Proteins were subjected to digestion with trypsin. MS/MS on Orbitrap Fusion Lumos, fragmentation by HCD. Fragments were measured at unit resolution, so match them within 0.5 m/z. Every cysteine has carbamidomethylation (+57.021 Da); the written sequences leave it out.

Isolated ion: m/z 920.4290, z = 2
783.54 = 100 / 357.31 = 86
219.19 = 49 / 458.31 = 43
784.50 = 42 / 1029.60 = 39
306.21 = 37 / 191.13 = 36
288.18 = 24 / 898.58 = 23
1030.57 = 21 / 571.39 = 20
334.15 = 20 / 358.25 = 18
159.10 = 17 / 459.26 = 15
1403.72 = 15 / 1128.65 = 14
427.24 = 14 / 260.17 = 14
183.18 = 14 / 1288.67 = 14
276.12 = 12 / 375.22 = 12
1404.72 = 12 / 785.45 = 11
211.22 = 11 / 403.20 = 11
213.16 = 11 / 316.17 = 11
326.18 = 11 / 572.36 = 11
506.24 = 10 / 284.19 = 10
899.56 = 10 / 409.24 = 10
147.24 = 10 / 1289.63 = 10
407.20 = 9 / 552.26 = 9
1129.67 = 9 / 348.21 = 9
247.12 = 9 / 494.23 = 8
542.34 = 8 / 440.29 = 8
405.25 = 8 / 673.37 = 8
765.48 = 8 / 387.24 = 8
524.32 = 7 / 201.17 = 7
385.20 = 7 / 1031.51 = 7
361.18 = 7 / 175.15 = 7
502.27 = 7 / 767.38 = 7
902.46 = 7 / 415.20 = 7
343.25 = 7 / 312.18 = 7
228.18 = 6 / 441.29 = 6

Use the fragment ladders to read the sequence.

Taking the precursor at m/z 920.4290 with its charge of 2+, we get a neutral mass of 1838.843 Da.

y ladder from the C-terminus, baseline water + proton = 19.018:
y1 147.24: +128.22 = K/Q
y2 260.17: +112.93 = L/I
y3 357.31: +97.14 = P
y4 458.31: +101.00 = T
y5 571.39: +113.08 = L/I
y7 783.54: +212.15 = a gap that could be D + P, or L/I + V
y8 898.58: +115.04 = D
y9 1029.60: +131.02 = M
y10 1128.65: +99.05 = V
y11 1288.67: +160.02 = C(+57.02)
y12 1403.72: +115.05 = D
Going from the last y ion to the whole peptide (MH+): 436.13 = a gap that this step does not resolve

b ladder from the N-terminus, baseline proton = 1.007:
b2 219.19: +218.18 = a gap that could be A + F, or A + M(+15.99), or M + S
b3 306.21: +87.02 = S
b5 552.26: +246.05 = a gap that could be D + M, or F + V, or M(+15.99) + V

Joining the ladders at b 306.21 and y 1403.72: 130.93 = M

These singly charged ions give only part of the sequence: <gap 218.18>SMDCVMD<gap 212.15>LTPL(K/Q). Mass does not tell L from I, so L stands for either.

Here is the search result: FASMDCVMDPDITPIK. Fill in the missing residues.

FA weighs 218.106, for the gap of 218.18.
PD weighs 212.080, for the gap of 212.15.
The peptide's calculated mass is 1838.825 Da.

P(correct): 0.99
Matched peaks: {"y1": 147.24, "a2": 191.13, "b2-18": 201.17, "b2": 219.19, "y2": 260.17, "b3-18": 288.18, "b3": 306.21, "y3": 357.31, "y3+i": 358.25, "a4": 409.24, "y4-18": 440.29, "y4": 458.31, "y4+i": 459.26, "a5": 524.32, "b5": 552.26, "y5": 571.39, "y7-18": 765.48, "y7": 783.54, "y7+i": 784.50, "y8": 898.58, "y8+i": 899.56, "y9": 1029.60, "y9+i": 1030.57, "y10": 1128.65, "y10+i": 1129.67, "y11": 1288.67, "y11+i": 1289.63, "y12": 1403.72, "y12+i": 1404.72}